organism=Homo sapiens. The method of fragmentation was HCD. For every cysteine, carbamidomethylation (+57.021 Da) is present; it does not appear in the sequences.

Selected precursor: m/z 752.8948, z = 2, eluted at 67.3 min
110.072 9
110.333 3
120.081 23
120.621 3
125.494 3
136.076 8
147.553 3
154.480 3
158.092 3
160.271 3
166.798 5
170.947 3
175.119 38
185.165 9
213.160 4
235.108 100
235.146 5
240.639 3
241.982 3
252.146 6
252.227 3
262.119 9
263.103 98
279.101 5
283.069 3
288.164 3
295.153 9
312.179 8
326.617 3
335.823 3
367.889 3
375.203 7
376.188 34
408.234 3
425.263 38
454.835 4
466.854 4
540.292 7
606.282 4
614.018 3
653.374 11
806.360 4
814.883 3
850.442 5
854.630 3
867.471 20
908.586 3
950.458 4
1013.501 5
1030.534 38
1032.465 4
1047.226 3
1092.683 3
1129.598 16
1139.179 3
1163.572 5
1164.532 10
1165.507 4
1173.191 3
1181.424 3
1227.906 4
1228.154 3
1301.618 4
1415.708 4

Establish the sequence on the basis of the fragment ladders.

The precursor has m/z 752.8948 and charge 2+, which gives a neutral mass of 1503.775 Da.

In the y series, reading runs from the C-terminus and begins at water plus a proton (19.018):
y1 175.119: +156.101 = R
y2 312.179: +137.060 = H
y3 425.263: +113.084 = L/I
y4 540.292: +115.029 = D
y5 653.374: +113.082 = L/I
y7 867.471: +214.097 = a mass that would fit D + V
y8 1030.534: +163.063 = Y
y9 1129.598: +99.064 = V
The whole peptide (MH+) lies 375.18 above the last y ion, matching an open gap

b series from the N-terminal end, starting value H+ (1.007):
b2 263.103: +262.096 = a mass that would fit D + F, or M + M
b3 376.188: +113.085 = L/I

The steps fix [262.096]LVY[214.097]LDLHR, where a mass stands for residues that they leave open. Any L could be I.

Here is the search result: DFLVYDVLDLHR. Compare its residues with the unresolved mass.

DF weighs 262.095, for the gap of 262.096.
DV weighs 214.095, for the gap of 214.097.
Calculated mass 1503.772 Da; observed 1503.775 Da.

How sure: very strong
Ion assignments:
235.108: a2+
263.103: b2+
425.263: y3+
175.119: y1+
1030.534: y8+
376.188: b3+
120.081: immonium F
867.471: y7+
1129.598: y9+
653.374: y5+
185.165: internal LV-CO
295.153: y2-NH3+
110.072: immonium H
136.076: immonium Y
312.179: y2+
540.292: y4+
1013.501: y8-NH3+
850.442: y7-NH3+
213.160: internal LV
408.234: y3-NH3+
158.092: y1-NH3+